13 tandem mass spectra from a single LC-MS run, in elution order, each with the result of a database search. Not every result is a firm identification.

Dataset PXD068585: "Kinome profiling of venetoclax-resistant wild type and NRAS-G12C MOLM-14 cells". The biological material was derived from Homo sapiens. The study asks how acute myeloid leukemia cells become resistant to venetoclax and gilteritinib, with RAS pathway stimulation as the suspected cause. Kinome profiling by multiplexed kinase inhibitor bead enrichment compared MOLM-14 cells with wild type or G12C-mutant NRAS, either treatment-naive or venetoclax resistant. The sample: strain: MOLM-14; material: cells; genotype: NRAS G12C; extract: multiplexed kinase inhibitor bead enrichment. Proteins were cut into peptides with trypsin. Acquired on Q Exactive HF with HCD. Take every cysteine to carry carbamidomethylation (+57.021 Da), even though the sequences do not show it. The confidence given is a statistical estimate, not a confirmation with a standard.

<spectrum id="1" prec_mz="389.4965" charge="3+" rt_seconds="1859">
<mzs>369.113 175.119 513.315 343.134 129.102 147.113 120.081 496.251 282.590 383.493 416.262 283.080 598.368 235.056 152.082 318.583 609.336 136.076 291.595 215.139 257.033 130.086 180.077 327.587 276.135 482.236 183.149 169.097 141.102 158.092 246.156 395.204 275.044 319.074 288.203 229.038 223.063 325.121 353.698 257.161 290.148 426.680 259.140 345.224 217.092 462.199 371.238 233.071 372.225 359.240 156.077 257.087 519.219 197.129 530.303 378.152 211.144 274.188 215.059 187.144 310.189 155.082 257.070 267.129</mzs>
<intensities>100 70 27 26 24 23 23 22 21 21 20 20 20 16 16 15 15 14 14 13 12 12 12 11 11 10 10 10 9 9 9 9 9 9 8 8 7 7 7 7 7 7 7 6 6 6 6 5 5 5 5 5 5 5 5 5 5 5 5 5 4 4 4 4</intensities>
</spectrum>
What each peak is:
175.119 y1+
513.315 y5+
383.493 precursor-H2O+++
416.262 y4+
158.092 y1-NH3+
246.156 y2+
257.161 y5++
426.680 y8++
462.199 y9++
359.240 y3+
519.219 y10++
Best hit: ENAGEDPGLAR plus a calcium ion in place of two protons (+37.947 Da), site not determined 90%
From protein: Dermcidin (DCD, P81605)

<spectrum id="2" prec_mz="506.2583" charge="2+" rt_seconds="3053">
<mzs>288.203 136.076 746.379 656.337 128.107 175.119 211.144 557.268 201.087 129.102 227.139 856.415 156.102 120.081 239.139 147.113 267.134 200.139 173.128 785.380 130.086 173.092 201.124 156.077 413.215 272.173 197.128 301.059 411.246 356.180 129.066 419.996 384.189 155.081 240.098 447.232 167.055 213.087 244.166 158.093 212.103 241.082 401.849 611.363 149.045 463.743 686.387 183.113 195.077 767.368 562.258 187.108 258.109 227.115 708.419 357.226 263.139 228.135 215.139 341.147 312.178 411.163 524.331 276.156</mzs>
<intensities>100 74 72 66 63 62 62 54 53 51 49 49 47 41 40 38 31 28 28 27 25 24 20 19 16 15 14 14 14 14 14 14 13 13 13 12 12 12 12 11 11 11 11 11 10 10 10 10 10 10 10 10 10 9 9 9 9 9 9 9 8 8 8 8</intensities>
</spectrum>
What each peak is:
656.337 y6+
128.107 a1+
557.268 y5+
129.102 y1-H2O+
227.139 b2+
856.415 y8+
156.102 b1+
147.113 y1+
785.380 y7+
130.086 y1-NH3+
413.215 y3+
356.180 b3+
384.189 y7-H2O++
767.368 y7-H2O+
411.163 int. GSHE
276.156 y2+
Best hit: [Acetyl]-LAEVGSHEK 85%
PTMs: acetylation on the N-terminus; Monoisotopic mass: 1010.5033 Da; Intensity explained: 34%; From protein: Membrane-associated tyrosine- and threonine-specific cdc2-inhibitory kinase (PKMYT1, Q99640)

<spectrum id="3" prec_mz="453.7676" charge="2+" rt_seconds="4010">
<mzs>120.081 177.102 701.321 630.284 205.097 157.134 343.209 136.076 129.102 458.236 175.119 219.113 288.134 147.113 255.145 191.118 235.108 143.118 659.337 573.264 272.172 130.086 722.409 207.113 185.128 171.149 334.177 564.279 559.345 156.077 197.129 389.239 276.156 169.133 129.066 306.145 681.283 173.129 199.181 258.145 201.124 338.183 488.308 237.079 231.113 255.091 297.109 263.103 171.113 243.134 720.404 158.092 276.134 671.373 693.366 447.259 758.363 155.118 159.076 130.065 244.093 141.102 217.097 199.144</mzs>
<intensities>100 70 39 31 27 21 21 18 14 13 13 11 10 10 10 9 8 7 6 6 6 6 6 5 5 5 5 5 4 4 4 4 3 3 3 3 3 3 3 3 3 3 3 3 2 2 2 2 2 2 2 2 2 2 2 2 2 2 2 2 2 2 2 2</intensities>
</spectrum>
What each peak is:
157.134 a2+
136.076 imm. Y
129.102 y1-H2O+
147.113 y1+
130.086 y1-NH3+
722.409 y6+
185.128 b2+
559.345 y5+
389.239 y3+
276.156 y2+
258.145 y2-H2O+
488.308 y4+
Best hit: ALYAVIEK 90%
PTMs: none; Monoisotopic mass: 905.5222 Da; Intensity explained: 17%; From protein: Phosphatidylinositol 4,5-bisphosphate 3-kinase catalytic subunit delta isoform (PIK3CD, O00329)

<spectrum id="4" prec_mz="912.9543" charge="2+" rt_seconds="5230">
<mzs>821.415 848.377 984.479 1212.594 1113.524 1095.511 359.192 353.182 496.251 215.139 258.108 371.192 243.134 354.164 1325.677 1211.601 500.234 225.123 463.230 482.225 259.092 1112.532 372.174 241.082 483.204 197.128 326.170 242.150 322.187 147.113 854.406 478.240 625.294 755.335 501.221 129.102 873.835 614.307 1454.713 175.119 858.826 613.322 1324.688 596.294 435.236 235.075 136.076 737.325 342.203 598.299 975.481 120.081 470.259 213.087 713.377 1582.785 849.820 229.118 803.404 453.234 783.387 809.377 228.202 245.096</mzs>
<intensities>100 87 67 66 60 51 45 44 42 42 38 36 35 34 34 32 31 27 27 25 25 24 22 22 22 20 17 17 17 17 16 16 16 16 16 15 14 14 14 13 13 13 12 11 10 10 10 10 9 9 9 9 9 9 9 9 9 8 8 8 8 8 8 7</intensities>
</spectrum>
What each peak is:
821.415 y7+
984.479 y8+
1212.594 y10+
1113.524 y9+
1095.511 y9-H2O+
359.192 y3+
353.182 b3-H2O+
496.251 y4+
215.139 a2+
258.108 int. QE
371.192 b3+
243.134 b2+
354.164 b3-NH3+
1325.677 y11+
500.234 b4+
225.123 b2-H2O+
463.230 int. PVEH
482.225 b4-H2O+
483.204 b4-NH3+
197.128 int. PV
326.170 int. PVE
242.150 int. LQ
147.113 y1+
478.240 y4-H2O+
625.294 y5+
129.102 y1-H2O+
1454.713 y12+
613.322 b5+
596.294 b5-NH3+
136.076 imm. Y
342.203 int. ELV
470.259 int. QELV
213.087 int. PD
1582.785 y13+
229.118 int. VQ[Deamidated]
803.404 y7-H2O+
Best hit: ELQELVQ[Deamidated]YPVEHPDK 90%
PTMs: deamidation on Q7; Monoisotopic mass: 1823.8941 Da; Intensity explained: 70%; From protein: Transitional endoplasmic reticulum ATPase (VCP, P55072)

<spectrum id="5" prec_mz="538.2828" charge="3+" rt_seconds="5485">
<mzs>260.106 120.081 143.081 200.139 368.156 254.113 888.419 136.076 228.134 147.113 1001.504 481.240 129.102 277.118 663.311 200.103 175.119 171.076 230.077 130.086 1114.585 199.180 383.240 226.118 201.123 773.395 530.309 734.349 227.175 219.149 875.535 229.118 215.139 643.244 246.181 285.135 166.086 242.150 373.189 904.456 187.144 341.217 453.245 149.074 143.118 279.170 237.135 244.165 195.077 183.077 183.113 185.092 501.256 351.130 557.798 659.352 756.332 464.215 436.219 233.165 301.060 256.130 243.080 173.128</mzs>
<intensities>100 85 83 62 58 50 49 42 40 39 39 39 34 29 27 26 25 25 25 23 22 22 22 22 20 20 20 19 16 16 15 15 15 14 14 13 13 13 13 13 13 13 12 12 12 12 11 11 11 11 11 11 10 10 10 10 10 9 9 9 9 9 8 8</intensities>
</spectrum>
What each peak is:
120.081 imm. F
368.156 b3-H2O+
254.113 b2-H2O+
888.419 y7+
147.113 y1+
1001.504 y8+
481.240 b4-H2O+
129.102 y1-H2O+
130.086 y1-NH3+
1114.585 y9+
383.240 y3+
773.395 y6+
530.309 y4+
246.181 y2+
341.217 int. NIL
501.256 y8++
557.798 y9++
659.352 y5+
Best hit: [Acetyl]-TQNILLDNEFHVK 90%
PTMs: acetylation on the N-terminus; Monoisotopic mass: 1611.8257 Da; Intensity explained: 37%; From protein: Receptor-interacting serine/threonine-protein kinase 2 (RIPK2, O43353)

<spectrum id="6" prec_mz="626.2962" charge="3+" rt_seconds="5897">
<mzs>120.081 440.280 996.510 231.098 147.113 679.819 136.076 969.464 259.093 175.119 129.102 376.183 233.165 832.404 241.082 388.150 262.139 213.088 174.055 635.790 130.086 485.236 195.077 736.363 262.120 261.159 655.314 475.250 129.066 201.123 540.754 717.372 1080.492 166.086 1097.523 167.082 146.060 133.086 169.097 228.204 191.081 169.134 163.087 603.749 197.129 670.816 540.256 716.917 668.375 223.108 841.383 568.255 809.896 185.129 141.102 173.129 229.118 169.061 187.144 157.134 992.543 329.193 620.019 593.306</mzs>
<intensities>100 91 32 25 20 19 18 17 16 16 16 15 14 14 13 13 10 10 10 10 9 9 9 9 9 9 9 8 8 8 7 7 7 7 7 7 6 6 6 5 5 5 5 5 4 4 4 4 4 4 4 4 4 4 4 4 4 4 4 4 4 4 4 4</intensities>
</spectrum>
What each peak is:
120.081 imm. F
231.098 a2+
147.113 y1+
679.819 y11++
969.464 y8+
259.093 b2+
129.102 y1-H2O+
376.183 y3+
233.165 int. FL-CO
832.404 y7+
241.082 b2-H2O+
388.150 b3-H2O+
262.139 y2+
635.790 y10-NH3++
130.086 y1-NH3+
485.236 y8++
736.363 y12++
262.120 int. AW[Trp->Kynurenin]
261.159 int. FL
475.250 y4+
201.123 int. DL-CO
540.754 y9-NH3++
717.372 y6+
1080.492 y9-NH3+
1097.523 y9+
670.816 y11-H2O++
540.256 y9-H2O++
809.896 y13++
185.129 int. LA
229.118 int. DL
157.134 int. LA-CO
Best hit: EEFLAW[Trp->Kynurenin]QHDLEVNDK 90%
PTMs: oxidation to kynurenine on W6; Monoisotopic mass: 1875.8639 Da; Intensity explained: 57%; From protein: 5'-AMP-activated protein kinase subunit beta-1 (PRKAB1, Q9Y478)

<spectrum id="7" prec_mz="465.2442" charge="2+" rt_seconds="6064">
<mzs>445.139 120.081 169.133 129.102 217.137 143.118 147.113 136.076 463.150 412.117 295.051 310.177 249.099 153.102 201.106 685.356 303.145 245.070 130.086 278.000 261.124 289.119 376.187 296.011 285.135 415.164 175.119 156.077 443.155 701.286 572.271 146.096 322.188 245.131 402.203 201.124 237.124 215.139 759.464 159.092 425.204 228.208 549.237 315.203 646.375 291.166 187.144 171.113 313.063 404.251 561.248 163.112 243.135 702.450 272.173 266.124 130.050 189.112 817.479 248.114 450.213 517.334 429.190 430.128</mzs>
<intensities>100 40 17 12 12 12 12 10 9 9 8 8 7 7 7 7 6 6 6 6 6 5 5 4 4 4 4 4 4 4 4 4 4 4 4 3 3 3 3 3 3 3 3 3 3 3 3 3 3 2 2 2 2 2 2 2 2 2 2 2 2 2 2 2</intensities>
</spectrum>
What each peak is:
120.081 imm. F
129.102 y1-H2O+
217.137 a2+
147.113 y1+
136.076 imm. Y
310.177 y2+
685.356 y5+
130.086 y1-NH3+
376.187 int. LFD
572.271 y4+
245.131 b2+
425.204 y3+
Best hit: LMLFDYK 85%
PTMs: none; Monoisotopic mass: 928.4728 Da; Intensity explained: 28%; From protein: Phosphatidylinositol 4,5-bisphosphate 3-kinase catalytic subunit delta isoform (PIK3CD, O00329)

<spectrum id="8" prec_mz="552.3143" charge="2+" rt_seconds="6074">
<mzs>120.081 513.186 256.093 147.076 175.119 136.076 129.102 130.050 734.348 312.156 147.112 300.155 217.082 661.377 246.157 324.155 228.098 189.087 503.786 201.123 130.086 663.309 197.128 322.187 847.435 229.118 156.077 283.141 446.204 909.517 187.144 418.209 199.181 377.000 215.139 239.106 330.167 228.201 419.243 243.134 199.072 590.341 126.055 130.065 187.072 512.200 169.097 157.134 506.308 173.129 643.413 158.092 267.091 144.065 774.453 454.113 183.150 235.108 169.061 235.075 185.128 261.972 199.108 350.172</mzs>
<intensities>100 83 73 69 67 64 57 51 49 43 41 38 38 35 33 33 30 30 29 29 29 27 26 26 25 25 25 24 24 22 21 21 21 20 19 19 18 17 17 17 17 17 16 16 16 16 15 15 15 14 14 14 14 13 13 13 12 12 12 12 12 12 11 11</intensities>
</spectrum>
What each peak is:
312.156 b3-H2O+
217.082 b2+
661.377 y6+
189.087 a2+
156.077 y1+
330.167 b3+
199.072 b2-H2O+
590.341 y5+
Best hit: DTLLALAHLH 70%

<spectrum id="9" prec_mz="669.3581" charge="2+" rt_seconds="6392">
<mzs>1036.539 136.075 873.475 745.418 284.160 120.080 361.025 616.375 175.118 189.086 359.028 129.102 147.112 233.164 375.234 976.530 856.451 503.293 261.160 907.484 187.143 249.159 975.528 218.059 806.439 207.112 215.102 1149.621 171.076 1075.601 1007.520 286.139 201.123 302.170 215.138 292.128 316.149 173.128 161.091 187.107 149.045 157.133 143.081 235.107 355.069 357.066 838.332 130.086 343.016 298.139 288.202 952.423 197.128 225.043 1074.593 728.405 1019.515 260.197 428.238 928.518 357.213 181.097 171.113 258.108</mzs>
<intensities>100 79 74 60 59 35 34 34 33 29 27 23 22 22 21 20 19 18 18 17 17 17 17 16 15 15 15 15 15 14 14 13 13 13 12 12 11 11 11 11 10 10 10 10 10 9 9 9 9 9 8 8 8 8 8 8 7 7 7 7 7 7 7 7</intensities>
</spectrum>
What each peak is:
1036.539 y8+
136.075 imm. Y
873.475 y7+
745.418 y6+
284.160 b3-H2O+
616.375 y5+
175.118 y1+
189.086 b2+
375.234 y3+
856.451 y7-NH3+
503.293 y4+
187.143 int. TI-CO
1149.621 y9+
171.076 b2-H2O+
201.123 int. SI
302.170 b3+
215.138 int. TI
292.128 int. YQ
173.128 int. SI-CO
161.091 a2+
288.202 y2+
197.128 int. TI-H2O
1019.515 y8-NH3+
428.238 y7-H2O++
258.108 int. QE
Best hit: STIYQELQSIR 99%
PTMs: none; Monoisotopic mass: 1336.6987 Da; Intensity explained: 56%; From protein: Tyrosine-protein kinase Fes/Fps (FES, P07332)

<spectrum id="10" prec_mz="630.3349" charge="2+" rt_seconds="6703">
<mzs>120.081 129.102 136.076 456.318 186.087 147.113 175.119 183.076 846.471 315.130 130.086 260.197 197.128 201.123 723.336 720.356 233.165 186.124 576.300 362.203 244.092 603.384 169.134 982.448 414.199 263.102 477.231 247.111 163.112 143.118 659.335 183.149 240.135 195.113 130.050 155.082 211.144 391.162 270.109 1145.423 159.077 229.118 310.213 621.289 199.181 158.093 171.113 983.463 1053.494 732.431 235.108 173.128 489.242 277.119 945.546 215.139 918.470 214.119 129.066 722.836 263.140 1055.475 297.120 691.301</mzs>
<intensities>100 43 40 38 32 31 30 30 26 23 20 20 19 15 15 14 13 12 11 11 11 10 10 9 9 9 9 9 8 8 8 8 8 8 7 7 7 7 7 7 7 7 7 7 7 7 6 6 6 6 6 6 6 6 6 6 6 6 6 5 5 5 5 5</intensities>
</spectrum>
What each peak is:
120.081 imm. F
129.102 y1-H2O+
456.318 y4+
186.087 int. AN
147.113 y1+
183.076 b2-H2O+
846.471 y7+
315.130 b3+
130.086 y1-NH3+
260.197 y2+
197.128 int. PV
186.124 int. NV-CO
244.092 int. NE
603.384 y5+
169.134 int. PV-CO
414.199 b4+
130.050 b1+
391.162 int. NEF
310.213 int. PVL
158.093 int. AN-CO
732.431 y6+
277.119 int. EF
945.546 y8+
214.119 int. NV
297.120 b3-H2O+
Best hit: [Acetyl]-SANVNEFPVLK 90%
PTMs: acetylation on the N-terminus; Monoisotopic mass: 1258.6558 Da; Intensity explained: 57%; From protein: Exportin-2 (CSE1L, P55060)

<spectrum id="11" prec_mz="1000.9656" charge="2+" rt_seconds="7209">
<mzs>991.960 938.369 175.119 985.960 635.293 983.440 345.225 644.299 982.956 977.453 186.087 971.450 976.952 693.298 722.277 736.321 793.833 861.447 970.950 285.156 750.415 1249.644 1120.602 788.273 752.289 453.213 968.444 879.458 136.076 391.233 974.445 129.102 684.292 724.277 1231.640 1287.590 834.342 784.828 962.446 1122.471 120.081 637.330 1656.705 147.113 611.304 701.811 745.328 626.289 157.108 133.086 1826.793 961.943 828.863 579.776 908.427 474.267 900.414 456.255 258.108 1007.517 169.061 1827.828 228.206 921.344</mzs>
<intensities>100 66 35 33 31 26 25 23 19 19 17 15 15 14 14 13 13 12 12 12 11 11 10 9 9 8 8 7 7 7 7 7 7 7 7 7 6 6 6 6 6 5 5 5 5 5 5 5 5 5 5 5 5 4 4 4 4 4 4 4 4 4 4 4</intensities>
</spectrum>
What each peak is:
991.960 precursor-H2O++
175.119 y1+
345.225 y3+
186.087 b2+
693.298 y11-NH3++
736.321 y12-H2O++
793.833 y13-NH3++
861.447 y7-H2O+
285.156 b3+
750.415 y6+
1249.644 y10+
1120.602 y9+
752.289 b7+
879.458 y7+
136.076 imm. Y
1231.640 y10-H2O+
1122.471 b10+
637.330 y5+
1656.705 b14+
701.811 y11++
745.328 y12++
157.108 y1-H2O+
908.427 y15++
474.267 y4+
456.255 y4-H2O+
258.108 int. QE
1007.517 y8+
169.061 b2-NH3+
Best hit: GQVLNSDELQELYEGLR with a calcium ion in place of two protons (+37.947 Da); the site is not settled 90%
From protein: Pyridoxal kinase (PDXK, O00764)

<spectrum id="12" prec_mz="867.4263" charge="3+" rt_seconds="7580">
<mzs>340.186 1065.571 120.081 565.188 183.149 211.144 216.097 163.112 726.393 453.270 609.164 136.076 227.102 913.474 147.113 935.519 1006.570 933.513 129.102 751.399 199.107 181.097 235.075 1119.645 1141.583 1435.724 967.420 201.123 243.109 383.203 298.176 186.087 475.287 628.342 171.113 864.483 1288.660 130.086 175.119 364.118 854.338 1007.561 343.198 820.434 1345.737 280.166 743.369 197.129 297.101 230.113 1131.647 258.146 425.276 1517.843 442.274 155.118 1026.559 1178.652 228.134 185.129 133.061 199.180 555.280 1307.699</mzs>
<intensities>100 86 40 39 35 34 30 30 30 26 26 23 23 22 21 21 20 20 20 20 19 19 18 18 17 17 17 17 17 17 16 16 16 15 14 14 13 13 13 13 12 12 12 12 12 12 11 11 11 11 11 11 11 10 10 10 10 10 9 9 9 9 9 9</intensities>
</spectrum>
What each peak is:
340.186 int. PEL
120.081 imm. F
147.113 y1+
935.519 y8+
129.102 y1-H2O+
751.399 y6+
235.075 b2+
1119.645 y10+
967.420 b8+
475.287 y4+
864.483 y7+
130.086 y1-NH3+
364.118 b3+
854.338 b7+
1345.737 y12+
258.146 y2-NH3+
Best hit: M[Oxidation]SEFQSQISSNPELAAIFESIQK 99%
PTMs: oxidation on M1; Monoisotopic mass: 2599.2476 Da; Intensity explained: 29%; From protein: Cullin-associated NEDD8-dissociated protein 1 (CAND1, Q86VP6)

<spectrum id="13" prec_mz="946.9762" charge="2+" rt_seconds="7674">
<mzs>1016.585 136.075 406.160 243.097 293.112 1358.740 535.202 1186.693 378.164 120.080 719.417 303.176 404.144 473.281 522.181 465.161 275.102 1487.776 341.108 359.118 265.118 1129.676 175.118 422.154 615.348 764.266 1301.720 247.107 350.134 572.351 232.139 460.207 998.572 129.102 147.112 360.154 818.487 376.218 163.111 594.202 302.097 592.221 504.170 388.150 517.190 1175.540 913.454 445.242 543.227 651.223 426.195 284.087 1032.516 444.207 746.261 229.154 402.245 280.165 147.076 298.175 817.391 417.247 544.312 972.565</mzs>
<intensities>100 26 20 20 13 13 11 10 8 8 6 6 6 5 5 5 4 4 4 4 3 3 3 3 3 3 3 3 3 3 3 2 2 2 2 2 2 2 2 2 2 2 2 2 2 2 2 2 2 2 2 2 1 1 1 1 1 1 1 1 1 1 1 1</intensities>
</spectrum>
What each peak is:
1016.585 y10+
136.075 imm. Y
406.160 b3+
243.097 b2+
293.112 int. EY
1358.740 y14+
535.202 b4+
1186.693 y12+
378.164 a3+
120.080 imm. F
719.417 y7+
303.176 y3+
404.144 int. EYE-H2O
473.281 y5+
465.161 int. YEGD
275.102 int. EY-H2O
1487.776 y15+
359.118 int. EGDG
265.118 int. EY-CO
1129.676 y11+
175.118 y1+
422.154 int. EYE
615.348 int. PTVFVA
764.266 b7+
1301.720 y13+
350.134 int. YEG
572.351 y6+
232.139 y2+
998.572 y10-H2O+
818.487 y8+
302.097 int. EGD
592.221 b5+
388.150 b3-H2O+
517.190 b4-H2O+
445.242 int. PTVF
284.087 int. EGD-H2O
746.261 b7-H2O+
402.245 y4+
280.165 int. PTV-H2O
298.175 int. PTV
417.247 int. VFVA
544.312 int. PTVFV
Best hit: [Acetyl]-AEYEGDGIPTVFVAVAGR 85%
PTMs: acetylation on the N-terminus; Monoisotopic mass: 1891.9316 Da; Intensity explained: 88%; From protein: Bifunctional phosphoribosylaminoimidazole carboxylase/phosphoribosylaminoimidazole succinocarboxamide synthetase (PAICS, P22234)